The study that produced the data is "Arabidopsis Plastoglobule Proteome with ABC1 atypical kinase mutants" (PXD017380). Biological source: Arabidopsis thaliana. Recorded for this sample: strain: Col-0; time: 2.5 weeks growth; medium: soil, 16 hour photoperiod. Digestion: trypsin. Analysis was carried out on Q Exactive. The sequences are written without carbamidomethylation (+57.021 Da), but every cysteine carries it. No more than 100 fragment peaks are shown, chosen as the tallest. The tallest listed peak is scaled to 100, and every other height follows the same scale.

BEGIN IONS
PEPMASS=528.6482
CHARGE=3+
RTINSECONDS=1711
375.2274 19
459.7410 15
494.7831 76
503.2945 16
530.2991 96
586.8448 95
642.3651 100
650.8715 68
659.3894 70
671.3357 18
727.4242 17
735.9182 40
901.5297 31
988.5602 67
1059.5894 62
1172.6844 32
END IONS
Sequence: LAVQLASGGKGVQSIR - 0.99
Mods: none | Error: +4.6 ppm | Intensity explained: 94% | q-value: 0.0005 | Source protein: D-3-phosphoglycerate dehydrogenase 2, chloroplastic (PGDH2, O04130) | Location: 419-434 | Taxon: Arabidopsis thaliana | Observed mass: 1582.923 Da
Assignments:
494.7831	y10²⁺
503.2945	y4
530.2991	y11²⁺
586.8448	y12²⁺
642.3651	y6-NH3
650.8715	y13²⁺
659.3894	y6
727.4242	y15-NH3²⁺
735.9182	y15²⁺
901.5297	y9
988.5602	y10
1059.5894	y11
1172.6844	y12